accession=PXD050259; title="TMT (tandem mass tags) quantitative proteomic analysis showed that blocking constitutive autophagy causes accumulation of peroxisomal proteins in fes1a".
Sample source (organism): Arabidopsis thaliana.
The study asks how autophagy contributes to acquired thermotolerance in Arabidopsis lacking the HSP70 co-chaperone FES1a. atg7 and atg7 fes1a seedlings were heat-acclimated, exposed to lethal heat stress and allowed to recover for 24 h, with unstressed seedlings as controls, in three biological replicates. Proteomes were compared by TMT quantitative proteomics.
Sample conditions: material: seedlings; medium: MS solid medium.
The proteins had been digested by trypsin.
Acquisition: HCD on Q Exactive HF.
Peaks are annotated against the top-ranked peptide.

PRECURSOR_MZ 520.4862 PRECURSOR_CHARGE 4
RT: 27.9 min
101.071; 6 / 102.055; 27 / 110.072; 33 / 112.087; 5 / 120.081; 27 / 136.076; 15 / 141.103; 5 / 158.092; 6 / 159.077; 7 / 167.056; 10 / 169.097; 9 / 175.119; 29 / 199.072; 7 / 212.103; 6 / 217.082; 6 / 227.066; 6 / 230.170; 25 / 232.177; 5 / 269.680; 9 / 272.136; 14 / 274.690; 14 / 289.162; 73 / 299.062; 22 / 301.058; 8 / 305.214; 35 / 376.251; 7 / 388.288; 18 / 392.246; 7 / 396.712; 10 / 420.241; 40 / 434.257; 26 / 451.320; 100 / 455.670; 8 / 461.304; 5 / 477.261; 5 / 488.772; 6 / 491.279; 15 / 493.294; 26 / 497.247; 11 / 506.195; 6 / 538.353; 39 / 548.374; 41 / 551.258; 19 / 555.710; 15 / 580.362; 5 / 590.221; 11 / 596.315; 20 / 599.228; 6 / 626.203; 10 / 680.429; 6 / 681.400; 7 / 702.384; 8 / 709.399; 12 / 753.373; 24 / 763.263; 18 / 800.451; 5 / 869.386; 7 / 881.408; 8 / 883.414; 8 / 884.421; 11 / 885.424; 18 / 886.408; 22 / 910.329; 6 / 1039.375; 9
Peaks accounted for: 102.055 a1, 110.072 H immonium, 120.081 F immonium, 217.082 a2, 227.066 b2-H2O, 269.680 y2++, 305.214 whole tag, 451.320 y1, 455.670 b7++, 538.353 y2, 555.710 b9++, 590.221 b10-H2O++, 599.228 b10++, 626.203 b5, 763.263 b6, 910.329 b7, 1039.375 b8
Proposed peptide: (ac)-SDDEHHFEASESGASK(tmtpro) - 0.99
Mass error: +0.4 ppm
Intensity explained: 35%
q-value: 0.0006
Measured neutral mass: 2077.916 Da
Stretches of unproven order: S1-H5, E11-A14